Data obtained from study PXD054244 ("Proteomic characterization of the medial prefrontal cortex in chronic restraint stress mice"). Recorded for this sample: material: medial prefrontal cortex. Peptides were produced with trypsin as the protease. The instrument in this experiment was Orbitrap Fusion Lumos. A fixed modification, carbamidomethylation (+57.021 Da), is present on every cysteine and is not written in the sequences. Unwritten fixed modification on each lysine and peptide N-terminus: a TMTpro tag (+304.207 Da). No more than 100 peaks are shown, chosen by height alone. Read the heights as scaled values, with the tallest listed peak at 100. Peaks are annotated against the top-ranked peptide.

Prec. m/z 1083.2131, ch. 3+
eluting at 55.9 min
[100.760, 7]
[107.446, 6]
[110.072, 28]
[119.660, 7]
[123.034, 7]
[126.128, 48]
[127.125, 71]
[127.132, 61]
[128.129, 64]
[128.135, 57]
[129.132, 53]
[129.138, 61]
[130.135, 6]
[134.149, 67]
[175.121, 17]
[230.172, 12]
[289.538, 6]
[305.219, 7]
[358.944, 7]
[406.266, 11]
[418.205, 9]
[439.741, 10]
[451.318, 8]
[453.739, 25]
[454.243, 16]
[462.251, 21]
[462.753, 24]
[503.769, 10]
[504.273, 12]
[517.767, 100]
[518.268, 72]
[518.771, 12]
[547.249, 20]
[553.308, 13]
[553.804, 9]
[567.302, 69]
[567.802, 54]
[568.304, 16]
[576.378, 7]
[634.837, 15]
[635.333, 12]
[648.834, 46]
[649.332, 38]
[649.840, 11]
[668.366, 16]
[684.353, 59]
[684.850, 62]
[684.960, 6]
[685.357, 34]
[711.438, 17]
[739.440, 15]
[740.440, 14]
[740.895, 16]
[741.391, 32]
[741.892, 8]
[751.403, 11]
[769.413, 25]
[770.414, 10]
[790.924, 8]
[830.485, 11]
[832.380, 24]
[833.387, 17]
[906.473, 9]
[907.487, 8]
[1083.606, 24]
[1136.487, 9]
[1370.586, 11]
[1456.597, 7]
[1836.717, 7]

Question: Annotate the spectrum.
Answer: imm(H) (110.072); reporter (126.128); reporter (127.125); reporter (127.132); reporter (128.129); reporter (128.135); reporter (129.132); reporter (129.138); reporter (130.135); reporter (134.149); y1 (175.121); y3 (418.205); b5^2 (453.739); b5^2 isotope (454.243); b6^2 (517.767); b6^2 isotope (518.268); b6^2 2nd isotope (518.771); y4 (547.249); b7^2 (567.302); b7^2 isotope (567.802); b7^2 2nd isotope (568.304); b8^2 (648.834); b8^2 isotope (649.332); b8^2 2nd isotope (649.840); b3 (668.366); b9^2 (684.353); b9^2 isotope (684.850); b9^2 2nd isotope (685.357); b10^2 (740.895); b4-H2O (751.403); b4 (769.413); b4 isotope (770.414); y7 (832.380); y7 isotope (833.387); b5 (906.473); y13 (1456.597)

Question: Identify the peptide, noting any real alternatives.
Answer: YAETHQVYALVLVSAYTSDLGDENER - 0.99

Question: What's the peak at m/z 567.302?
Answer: That peak, m/z 567.302, is b7^2: the first 7 residues (YAETHQV), charge 2+.

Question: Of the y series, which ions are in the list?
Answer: y1, y3, y4, y7 and y13.